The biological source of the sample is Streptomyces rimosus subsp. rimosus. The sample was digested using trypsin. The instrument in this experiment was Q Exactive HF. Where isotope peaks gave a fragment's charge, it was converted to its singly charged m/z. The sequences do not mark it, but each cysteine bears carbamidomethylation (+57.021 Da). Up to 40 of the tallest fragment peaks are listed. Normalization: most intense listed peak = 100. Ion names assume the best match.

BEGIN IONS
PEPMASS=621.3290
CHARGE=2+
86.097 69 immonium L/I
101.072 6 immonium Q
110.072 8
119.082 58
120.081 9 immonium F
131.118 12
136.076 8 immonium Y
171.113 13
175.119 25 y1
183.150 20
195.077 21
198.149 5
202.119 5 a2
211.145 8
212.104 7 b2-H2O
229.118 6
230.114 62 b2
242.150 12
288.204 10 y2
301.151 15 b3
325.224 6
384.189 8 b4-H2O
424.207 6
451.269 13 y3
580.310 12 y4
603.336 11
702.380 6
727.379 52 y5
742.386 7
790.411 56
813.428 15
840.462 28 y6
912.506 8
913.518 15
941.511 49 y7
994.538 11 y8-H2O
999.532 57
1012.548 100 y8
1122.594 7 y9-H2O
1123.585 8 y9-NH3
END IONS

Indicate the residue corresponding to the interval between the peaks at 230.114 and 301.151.
Gap: 71.037 | Match: alanine (A) | Residue mass: 71.037

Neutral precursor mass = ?
The neutral mass is 1240.643 Da, from (m/z − 1.00728) × 2.

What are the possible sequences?
TQATIFEYLR [secure, 99%]

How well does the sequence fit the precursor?
Error in ppm: -1.4 (calculated m/z 621.3299).

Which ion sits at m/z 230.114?
mz=230.114; ion=b2; description=the first 2 residues (TQ), charge 1+

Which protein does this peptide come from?
Cyclic dehypoxanthine futalosine synthase (mqnE2, A0ABY3Z4A0), residues 268 to 277.